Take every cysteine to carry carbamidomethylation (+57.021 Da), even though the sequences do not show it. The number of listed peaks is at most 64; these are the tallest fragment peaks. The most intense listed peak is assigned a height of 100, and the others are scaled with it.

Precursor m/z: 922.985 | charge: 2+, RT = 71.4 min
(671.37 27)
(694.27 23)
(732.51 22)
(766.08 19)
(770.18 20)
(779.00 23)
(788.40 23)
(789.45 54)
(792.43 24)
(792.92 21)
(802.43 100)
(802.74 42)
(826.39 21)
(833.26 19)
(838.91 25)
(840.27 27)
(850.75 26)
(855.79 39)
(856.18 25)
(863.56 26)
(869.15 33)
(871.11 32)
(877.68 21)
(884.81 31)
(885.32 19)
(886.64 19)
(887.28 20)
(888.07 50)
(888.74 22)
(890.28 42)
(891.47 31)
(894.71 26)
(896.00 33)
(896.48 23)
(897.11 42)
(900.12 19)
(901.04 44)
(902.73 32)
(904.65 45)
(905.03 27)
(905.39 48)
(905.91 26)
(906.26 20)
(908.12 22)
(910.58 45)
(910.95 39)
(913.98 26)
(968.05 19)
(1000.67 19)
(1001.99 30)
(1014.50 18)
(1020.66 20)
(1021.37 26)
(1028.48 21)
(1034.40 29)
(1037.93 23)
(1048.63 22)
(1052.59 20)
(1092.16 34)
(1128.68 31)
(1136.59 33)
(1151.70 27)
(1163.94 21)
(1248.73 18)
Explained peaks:
694.27: y6
1020.66: y9
1248.73: y11
789.45: y14²⁺
1052.59: b10
1151.70: b11
913.98: p-H2O²⁺
Plausible peptides: {"APVDDVIDKVVSMGFPR": "fairly high"}
Mods: none
Elemental formula: C82H133N21O25S
Calculated monoisotopic mass: 1843.9502 Da
Intensity explained: 10%
Order not fixed by the main ion series: A1-V3, D4-V6, I7-D8, K9-V10, S12-R17

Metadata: organism=Arabidopsis thaliana. The sample: strain: Col-0; material: seedlings; time: 12 days growth; extract: Strep-Tactin affinity purification of TST-AGO1 complexes. Proteins were subjected to digestion with trypsin. The spectra come from Orbitrap Fusion, and fragmentation was by CID. Low-resolution MS/MS; allow 0.5 m/z on fragment masses.